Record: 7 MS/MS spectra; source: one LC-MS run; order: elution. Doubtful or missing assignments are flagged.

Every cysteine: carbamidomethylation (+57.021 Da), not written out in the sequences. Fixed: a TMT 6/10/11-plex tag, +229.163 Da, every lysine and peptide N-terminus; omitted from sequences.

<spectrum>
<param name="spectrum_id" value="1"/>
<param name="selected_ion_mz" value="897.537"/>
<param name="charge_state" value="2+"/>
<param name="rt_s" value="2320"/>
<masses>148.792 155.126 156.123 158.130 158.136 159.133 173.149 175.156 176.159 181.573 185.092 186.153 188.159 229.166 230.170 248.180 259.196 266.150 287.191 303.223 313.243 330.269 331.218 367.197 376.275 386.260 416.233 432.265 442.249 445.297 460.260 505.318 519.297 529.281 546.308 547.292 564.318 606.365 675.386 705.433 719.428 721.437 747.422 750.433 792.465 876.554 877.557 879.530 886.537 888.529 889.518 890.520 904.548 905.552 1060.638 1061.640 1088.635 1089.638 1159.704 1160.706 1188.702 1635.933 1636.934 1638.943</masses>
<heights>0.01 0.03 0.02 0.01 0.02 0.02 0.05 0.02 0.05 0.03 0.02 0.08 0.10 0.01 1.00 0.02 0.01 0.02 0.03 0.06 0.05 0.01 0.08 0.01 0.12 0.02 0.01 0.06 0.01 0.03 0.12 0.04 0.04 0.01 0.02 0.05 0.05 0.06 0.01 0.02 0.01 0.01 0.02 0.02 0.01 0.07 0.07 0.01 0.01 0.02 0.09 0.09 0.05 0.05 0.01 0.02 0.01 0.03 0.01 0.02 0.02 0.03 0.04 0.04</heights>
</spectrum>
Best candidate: TESKPSVTEK with an M+1 precursor
Conf.: 99%
Chemical formula: C70[13C]12H140N15[15N]3O25; Bonds covered: 9 of 9
Ions assigned: 230.170 = tag ion, 303.223 = a1, 331.218 = b1, 376.275 = y1, 432.265 = a2, 442.249 = b2-18, 460.260 = b2, 505.318 = y2, 519.297 = a3, 529.281 = b3-18, 547.292 = b3, 606.365 = y3, 705.433 = y4, 792.465 = y5, 876.554 = a4, 877.557 = a4 isotope, 886.537 = b4-18, 889.518 = y6, 890.520 = y6 isotope, 904.548 = b4, 905.552 = b4 isotope, 1060.638 = a6, 1061.640 = a6 isotope, 1088.635 = b6, 1089.638 = b6 isotope

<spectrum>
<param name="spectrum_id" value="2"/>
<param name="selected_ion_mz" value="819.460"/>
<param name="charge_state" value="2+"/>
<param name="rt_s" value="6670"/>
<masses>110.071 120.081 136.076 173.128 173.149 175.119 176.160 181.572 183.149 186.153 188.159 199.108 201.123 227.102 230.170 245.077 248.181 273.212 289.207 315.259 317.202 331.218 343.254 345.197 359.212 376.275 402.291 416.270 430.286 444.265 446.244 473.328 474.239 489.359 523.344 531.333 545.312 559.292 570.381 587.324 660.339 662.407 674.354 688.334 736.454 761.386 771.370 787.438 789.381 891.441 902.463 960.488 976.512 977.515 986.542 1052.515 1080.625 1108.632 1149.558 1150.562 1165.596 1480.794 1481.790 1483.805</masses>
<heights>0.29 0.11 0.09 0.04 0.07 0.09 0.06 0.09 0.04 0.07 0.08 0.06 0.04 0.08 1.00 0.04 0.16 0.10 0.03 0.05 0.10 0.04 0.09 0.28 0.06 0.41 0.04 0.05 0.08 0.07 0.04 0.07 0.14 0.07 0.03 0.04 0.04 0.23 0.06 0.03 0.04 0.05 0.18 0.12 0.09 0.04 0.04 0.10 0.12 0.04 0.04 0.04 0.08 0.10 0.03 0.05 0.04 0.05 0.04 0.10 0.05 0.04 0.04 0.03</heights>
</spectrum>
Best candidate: DVDETIGW[+3.9949]IK
Conf.: 90%
Chemical formula: C68[13C]8H122N14[15N]2O23; Bonds covered: 8 of 9
Ions assigned: 230.170 = tag ion, 317.202 = a1, 345.197 = b1, 376.275 = y1, 416.270 = a2, 444.265 = b2, 489.359 = y2, 559.292 = b3, 660.339 = a4, 662.407 = y3-17, 688.334 = b4, 736.454 = y4, 761.386 = a5, 771.370 = b5-18, 789.381 = b5, 902.463 = b6, 1149.558 = b8

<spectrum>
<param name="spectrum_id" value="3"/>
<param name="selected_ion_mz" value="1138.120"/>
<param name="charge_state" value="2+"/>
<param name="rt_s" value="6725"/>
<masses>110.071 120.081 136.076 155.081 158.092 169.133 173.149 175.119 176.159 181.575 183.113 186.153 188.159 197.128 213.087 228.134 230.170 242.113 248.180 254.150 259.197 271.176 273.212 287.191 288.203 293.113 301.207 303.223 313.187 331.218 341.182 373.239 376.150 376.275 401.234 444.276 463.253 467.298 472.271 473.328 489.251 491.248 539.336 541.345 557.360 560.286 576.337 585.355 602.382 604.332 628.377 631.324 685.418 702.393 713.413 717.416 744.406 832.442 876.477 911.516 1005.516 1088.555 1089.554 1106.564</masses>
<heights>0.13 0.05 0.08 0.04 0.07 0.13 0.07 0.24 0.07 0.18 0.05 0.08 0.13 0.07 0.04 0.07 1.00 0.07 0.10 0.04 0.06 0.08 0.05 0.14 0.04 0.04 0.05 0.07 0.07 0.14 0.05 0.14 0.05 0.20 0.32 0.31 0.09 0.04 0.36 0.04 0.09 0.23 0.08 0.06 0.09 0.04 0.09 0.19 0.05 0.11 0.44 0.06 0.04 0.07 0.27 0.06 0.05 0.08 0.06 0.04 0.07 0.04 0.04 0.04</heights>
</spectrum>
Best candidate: GNALQYETVQVVDSGPVLR with an M+1 precursor
Conf.: 99%
Chemical formula: C97[13C]4H165N26[15N]O32; Bonds covered: 12 of 18
Ions assigned: 136.076 = Y immonium, 155.081 = internal-GP, 158.092 = y1-17, 169.133 = internal-PV-28, 175.119 = y1, 197.128 = internal-PV, 228.134 = internal-VQ, 230.170 = tag ion, 242.113 = internal-SGP, 254.150 = internal-GPV, 259.197 = a1, 271.176 = y2-17, 287.191 = b1, 288.203 = y2, 293.113 = internal-YE, 313.187 = internal-ALQ, 341.182 = internal-SGPV, 373.239 = a2, 401.234 = b2, 444.276 = a3, 467.298 = y4-17, 472.271 = b3, 541.345 = y5, 557.360 = a4, 585.355 = b4, 628.377 = y6, 685.418 = a5, 713.413 = b5, 876.477 = b6, 1005.516 = b7, 1088.555 = b8-18, 1089.554 = b8-18 isotope, 1106.564 = b8

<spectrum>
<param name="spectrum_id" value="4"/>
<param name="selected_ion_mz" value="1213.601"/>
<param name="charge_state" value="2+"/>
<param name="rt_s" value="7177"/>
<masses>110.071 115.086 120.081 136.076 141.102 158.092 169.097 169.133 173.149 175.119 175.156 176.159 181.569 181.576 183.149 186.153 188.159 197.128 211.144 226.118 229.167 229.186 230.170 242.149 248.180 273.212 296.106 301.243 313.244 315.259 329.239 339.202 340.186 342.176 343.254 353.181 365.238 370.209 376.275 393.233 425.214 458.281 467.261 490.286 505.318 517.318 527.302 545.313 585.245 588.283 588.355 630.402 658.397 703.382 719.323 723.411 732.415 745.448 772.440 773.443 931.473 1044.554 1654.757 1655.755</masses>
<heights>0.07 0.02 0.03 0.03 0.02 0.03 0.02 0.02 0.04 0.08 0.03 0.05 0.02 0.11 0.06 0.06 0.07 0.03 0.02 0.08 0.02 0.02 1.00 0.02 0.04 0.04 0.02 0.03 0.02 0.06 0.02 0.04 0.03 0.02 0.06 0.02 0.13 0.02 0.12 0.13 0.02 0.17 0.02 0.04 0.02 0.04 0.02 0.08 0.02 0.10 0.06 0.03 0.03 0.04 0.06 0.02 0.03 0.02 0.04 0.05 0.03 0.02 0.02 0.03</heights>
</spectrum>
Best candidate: LDSLNPQLQQLACECYSR with an M+2 precursor
Conf.: 90%
Chemical formula: C99[13C]4H167N28[15N]O34S2; Bonds covered: 8 of 17
Ions assigned: 136.076 = Y immonium, 158.092 = y1-17, 175.119 = y1, 230.170 = tag ion, 315.259 = a1, 343.254 = b1, 425.214 = y3, 458.281 = b2, 517.318 = a3, 527.302 = b3-18, 545.313 = b3, 585.245 = y4, 630.402 = a4, 658.397 = b4, 772.440 = b5, 773.443 = b5 isotope

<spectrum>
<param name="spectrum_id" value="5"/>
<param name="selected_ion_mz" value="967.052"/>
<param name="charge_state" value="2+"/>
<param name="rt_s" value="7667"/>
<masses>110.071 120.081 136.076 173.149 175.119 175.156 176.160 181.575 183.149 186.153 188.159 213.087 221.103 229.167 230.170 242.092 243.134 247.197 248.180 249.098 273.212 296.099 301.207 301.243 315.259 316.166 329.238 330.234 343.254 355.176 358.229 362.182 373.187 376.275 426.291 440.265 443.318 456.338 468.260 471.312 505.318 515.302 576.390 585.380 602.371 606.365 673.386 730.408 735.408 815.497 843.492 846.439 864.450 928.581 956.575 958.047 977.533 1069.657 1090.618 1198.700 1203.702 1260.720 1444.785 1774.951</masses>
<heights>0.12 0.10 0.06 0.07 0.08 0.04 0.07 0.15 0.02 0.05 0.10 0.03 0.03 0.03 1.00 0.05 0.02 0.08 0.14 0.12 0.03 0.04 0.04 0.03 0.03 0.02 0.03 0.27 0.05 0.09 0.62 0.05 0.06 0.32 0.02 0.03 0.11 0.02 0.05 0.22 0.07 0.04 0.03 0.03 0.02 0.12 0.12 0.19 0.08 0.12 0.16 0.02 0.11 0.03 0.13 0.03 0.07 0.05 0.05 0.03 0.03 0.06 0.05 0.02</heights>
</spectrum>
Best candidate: QLW[+15.9949]GLLIEETEK
Conf.: 90%
Chemical formula: C83[13C]8H147N17[15N]2O26; Bonds covered: 11 of 11
Ions assigned: 230.170 = tag ion, 243.134 = internal-IE, 316.166 = internal-LW[+15.9949], 330.234 = a1, 358.229 = b1, 373.187 = internal-LW[+15.9949]G, 376.275 = y1, 443.318 = a2, 471.312 = b2, 505.318 = y2, 606.365 = y3, 673.386 = b3, 730.408 = b4, 735.408 = y4, 815.497 = a5, 843.492 = b5, 846.439 = y5-18, 864.450 = y5, 928.581 = a6, 956.575 = b6, 958.047 = precursor-18^2+, 977.533 = y6, 1069.657 = b7, 1090.618 = y7, 1198.700 = b8, 1203.702 = y8, 1260.720 = y9, 1444.785 = y10-18

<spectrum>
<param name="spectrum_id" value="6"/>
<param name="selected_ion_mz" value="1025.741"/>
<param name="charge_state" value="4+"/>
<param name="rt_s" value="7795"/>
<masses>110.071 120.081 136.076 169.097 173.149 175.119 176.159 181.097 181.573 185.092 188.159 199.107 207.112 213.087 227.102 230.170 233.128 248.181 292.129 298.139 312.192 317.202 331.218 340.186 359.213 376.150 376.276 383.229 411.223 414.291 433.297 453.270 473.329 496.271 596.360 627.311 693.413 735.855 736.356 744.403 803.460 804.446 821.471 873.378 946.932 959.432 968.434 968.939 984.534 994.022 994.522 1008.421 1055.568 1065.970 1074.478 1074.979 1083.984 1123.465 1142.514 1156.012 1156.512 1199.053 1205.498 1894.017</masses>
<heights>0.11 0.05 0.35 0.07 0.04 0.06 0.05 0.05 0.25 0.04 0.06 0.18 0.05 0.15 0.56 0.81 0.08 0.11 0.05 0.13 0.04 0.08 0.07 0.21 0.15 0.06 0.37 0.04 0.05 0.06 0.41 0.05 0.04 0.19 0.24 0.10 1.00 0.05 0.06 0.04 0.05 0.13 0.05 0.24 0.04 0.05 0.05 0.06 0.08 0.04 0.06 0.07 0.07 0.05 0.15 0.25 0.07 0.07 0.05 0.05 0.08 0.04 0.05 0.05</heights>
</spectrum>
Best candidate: EHMMDGVT[+79.9663]TRTFCGTPDYIAPEIIAYQPYGK
Conf.: 30%
Competing matches: EHMMDGVTT[+79.9663]RTFCGTPDYIAPEIIAYQPYGK - 30%; EHMMDGVTTRT[+79.9663]FCGTPDYIAPEIIAYQPYGK - 25%; EHMMDGVTTRTFCGT[+79.9663]PDYIAPEIIAYQPYGK - 10%
The doubt is over which residue is modified.
Ions assigned (first sequence): 110.071 = H immonium, 120.081 = F immonium, 136.076 = Y immonium, 169.097 = internal-AP, 181.097 = internal-TP-18, 185.092 = internal-PD-28, 199.107 = internal-TP, 213.087 = internal-PD, 227.102 = internal-PE, 230.170 = tag ion, 292.129 = internal-YQ, 298.139 = internal-APE, 331.218 = a1, 340.186 = internal-PEI, 359.213 = b1, 376.150 = internal-PDY, 376.276 = y1, 411.223 = internal-IAPE, 433.297 = y2, 453.270 = internal-PEII, 496.271 = b2, 596.360 = y3, 627.311 = b3, 693.413 = y4, 735.855 = b11-98^2+, 736.356 = b11-98^2+ isotope, 804.446 = y5-17, 821.471 = y5, 873.378 = b5, 968.434 = b15-98^2+, 968.939 = b15-98^2+ isotope, 984.534 = y6, 1008.421 = b15-18^2+, 1055.568 = y7, 1074.478 = b17-98^2+, 1074.979 = b17-98^2+ isotope, 1123.465 = b17^2+, 1156.012 = b18-98^2+, 1156.512 = b18-98^2+ isotope

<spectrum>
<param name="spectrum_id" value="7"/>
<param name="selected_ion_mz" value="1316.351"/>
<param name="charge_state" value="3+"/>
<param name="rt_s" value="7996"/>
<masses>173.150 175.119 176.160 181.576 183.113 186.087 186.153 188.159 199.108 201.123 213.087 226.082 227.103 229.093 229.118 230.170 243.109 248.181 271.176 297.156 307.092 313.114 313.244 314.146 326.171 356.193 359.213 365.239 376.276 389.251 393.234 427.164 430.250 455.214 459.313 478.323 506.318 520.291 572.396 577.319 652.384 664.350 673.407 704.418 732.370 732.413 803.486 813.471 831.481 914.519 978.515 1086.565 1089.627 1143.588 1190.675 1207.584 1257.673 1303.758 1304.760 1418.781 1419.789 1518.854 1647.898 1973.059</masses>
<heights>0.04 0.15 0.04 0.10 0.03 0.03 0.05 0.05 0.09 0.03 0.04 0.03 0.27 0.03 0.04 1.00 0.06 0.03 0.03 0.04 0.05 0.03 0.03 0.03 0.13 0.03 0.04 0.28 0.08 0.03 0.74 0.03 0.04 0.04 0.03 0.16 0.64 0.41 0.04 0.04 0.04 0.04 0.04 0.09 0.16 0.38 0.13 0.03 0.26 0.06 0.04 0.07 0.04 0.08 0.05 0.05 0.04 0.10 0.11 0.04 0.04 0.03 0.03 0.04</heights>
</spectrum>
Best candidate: YLPEVM[+15.9949]GDGLANQINNPEVEVDITKPDMTIR with an M+1 precursor
Conf.: 90%
Chemical formula: C166[13C]8H283N41[15N]2O56S2; Bonds covered: 14 of 30
Ions assigned: 175.119 = y1, 186.087 = internal-AN, 199.108 = internal-PE-28, 201.123 = internal-EV-28, 213.087 = internal-PD, 227.103 = internal-PE, 229.093 = internal-NN, 229.118 = internal-EV, 230.170 = tag ion, 243.109 = internal-NQ, 271.176 = y2-17, 314.146 = internal-ANQ, 326.171 = internal-PEV, 356.193 = internal-NQI, 365.239 = a1, 389.251 = y3, 393.234 = b1, 455.214 = internal-PEVE, 459.313 = internal-TK, 478.323 = a2, 506.318 = b2, 520.291 = y4, 572.396 = internal-ITK, 652.384 = y9^2+, 704.418 = a4, 732.370 = y6, 732.413 = b4, 803.486 = a5, 813.471 = b5-18, 831.481 = b5, 914.519 = b6-64, 978.515 = b6, 1086.565 = b8-64, 1089.627 = y7, 1143.588 = b9-64, 1190.675 = y8, 1207.584 = b9, 1303.758 = y9, 1304.760 = y9 isotope, 1418.781 = y10, 1419.789 = y10 isotope

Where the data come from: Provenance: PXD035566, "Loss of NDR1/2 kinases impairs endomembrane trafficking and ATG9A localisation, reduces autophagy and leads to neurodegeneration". Sample source (organism): Mus musculus. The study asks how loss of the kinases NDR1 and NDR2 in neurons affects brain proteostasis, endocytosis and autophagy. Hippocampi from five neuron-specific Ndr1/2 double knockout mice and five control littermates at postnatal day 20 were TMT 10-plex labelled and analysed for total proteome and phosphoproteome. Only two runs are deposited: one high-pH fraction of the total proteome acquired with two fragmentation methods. Hippocampus lysis, trypsin digestion, TMT 10-plex labelling, pooling, C18 cleanup, sequential TiO2/Fe-NTA phosphoenrichment (flow-through for total proteome), high-pH reversed-phase fractionation; DDA on Orbitrap Eclipse with HCD MS2 or SPS MS3. The sample: strain: C57BL/6J background; material: hippocampus; time: postnatal day 20; extract: total proteome (phospho-enrichment flow-through), high-pH reversed-phase fraction; tmt mix: 5 control and 5 Ndr1/2 double knockout hippocampi; fraction: high-pH fraction 4. Enzyme used for proteolysis: trypsin. Spectra from Orbitrap Eclipse, fragmentation method HCD.